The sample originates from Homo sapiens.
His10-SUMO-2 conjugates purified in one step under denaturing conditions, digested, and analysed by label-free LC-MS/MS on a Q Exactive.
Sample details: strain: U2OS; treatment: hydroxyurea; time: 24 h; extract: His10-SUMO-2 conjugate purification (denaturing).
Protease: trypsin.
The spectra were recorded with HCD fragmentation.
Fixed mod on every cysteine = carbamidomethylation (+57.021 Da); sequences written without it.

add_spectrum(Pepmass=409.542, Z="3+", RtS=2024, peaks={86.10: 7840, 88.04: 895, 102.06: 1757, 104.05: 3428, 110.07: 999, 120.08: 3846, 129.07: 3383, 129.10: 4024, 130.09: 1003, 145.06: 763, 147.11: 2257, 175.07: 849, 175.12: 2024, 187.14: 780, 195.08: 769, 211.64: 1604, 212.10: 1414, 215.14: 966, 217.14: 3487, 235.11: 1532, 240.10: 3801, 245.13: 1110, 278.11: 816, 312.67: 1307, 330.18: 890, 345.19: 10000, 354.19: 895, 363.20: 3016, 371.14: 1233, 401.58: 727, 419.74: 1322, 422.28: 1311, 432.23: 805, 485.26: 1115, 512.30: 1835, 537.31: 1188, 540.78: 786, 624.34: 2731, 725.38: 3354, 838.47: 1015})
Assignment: EQMLTSDFKK
Confidence: high, 99%
Could also be: none
Calculated monoisotopic mass: 1225.6013 Da
Share of listed intensity explained: 68%
Protein match: Mis18-binding protein 1 (MIS18BP1, Q6P0N0)
Species: Homo sapiens
Precursor neutral mass: 1225.604 Da
Annotated peaks: 147.11 -> y1, 422.28 -> y3, 211.64 -> y3++, 537.31 -> y4, 624.34 -> y5, 312.67 -> y5++, 725.38 -> y6, 363.20 -> y6++, 838.47 -> y7, 419.74 -> y7++, 485.26 -> y8++, 129.10 -> y1-H2O, 130.09 -> y1-NH3, 354.19 -> y6-H2O++, 540.78 -> y9-NH3++, 240.10 -> b2-H2O, 371.14 -> b3-H2O, 102.06 -> a1, 187.14 -> LT-CO internal, 215.14 -> LT internal, 217.14 -> ML-CO internal, 245.13 -> ML internal, 86.10 -> immonium L/I, 88.04 -> immonium D, 104.05 -> immonium M, 120.08 -> immonium F